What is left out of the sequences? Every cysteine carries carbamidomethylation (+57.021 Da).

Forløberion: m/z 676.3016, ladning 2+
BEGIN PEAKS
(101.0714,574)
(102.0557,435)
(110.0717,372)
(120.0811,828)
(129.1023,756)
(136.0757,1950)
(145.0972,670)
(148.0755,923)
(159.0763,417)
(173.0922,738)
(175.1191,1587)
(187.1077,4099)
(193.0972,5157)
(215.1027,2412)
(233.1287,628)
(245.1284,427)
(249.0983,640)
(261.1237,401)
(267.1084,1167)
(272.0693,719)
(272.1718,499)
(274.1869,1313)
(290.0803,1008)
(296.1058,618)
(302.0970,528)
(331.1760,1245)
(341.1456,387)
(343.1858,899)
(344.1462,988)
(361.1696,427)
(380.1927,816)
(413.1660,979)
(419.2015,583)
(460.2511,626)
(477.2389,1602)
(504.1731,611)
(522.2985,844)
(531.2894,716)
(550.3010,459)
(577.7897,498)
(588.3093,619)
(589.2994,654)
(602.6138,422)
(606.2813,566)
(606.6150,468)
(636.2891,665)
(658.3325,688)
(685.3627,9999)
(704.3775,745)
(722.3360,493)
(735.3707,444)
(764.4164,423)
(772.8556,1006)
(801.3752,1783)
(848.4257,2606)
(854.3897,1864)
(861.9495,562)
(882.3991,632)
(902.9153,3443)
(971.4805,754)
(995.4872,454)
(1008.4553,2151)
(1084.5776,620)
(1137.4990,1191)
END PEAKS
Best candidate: DVECYPGENLR (confidence 99%)
Modified residues: only the fixed ones
Calculated monoisotopic mass: 1350.5874 Da
Cleavages seen: 7 of 10
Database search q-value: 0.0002
Fragment assignments: 102.06 = Imm-E | 136.08 = Imm-Y | 175.12 = y1 | 187.11 = a2 | 215.10 = b2 | 233.13 = internal YP-CO | 261.12 = internal YP | 272.07 = internal EC-H2O | 290.08 = internal EC | 343.19 = y6²⁺ | 344.15 = b3 | 504.17 = b4 | 531.29 = y4 | 588.31 = y5 | 685.36 = y6 | 848.43 = y7 | 1008.46 = y8 | 1137.50 = y9

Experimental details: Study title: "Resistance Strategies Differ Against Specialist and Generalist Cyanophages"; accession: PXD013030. Recorded for this sample: organism: Synechococcus; treatment: cyanophage infection. Cleaved with trypsin. Measured on Q Exactive (HCD).